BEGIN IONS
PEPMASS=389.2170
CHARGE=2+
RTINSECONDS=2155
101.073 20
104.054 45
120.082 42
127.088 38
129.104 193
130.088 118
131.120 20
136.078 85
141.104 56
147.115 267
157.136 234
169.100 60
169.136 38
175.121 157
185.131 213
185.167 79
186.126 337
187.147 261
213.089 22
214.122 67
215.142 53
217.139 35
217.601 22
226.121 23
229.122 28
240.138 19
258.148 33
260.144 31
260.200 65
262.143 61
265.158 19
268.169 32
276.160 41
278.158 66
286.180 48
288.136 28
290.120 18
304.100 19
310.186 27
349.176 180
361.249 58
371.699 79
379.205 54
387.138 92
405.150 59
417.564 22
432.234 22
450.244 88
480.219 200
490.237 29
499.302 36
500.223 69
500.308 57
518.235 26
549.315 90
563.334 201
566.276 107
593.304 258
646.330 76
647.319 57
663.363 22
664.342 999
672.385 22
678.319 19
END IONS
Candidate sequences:
1) LN(deam)GMTIK | 90%
2) IAIMSDK | 5%
Formula: C33H60N8O11S
Error: +11.8 ppm
Matched intensity: 38%
Backbone bonds with an ion: 5 of 6
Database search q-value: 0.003
Source protein: DAK2 domain-containing protein (KII88_03830, A0AB35FYT3)
Location: 476-482
Taxon: Leuconostoc gelidum
Order not shown by the fragments: G3-M4
Fragment annotation, taking the likeliest candidate:
y1+	147.115
y2+	260.200
y3+	361.249
y5+	549.315
y6+	664.342
b2+	229.122
b5+	518.235
y1-H2O+	129.104
y1-NH3+	130.088
y6-H2O+	646.330
y6-NH3+	647.319
b5-H2O+	500.223
a3+	258.148
a5+	490.237
internal-GMT	290.120
internal-N(deam)GM	304.100
internal-N(deam)GMT	405.150
imm(M)	104.054

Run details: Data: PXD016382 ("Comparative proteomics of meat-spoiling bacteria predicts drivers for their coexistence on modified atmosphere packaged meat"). Recorded for this sample: material: bacterial cells; medium: meat simulation medium; time: exponential growth phase. Proteins were cut into peptides with trypsin. The fragmentation method was HCD, and the measurements were made on Q Exactive HF-X.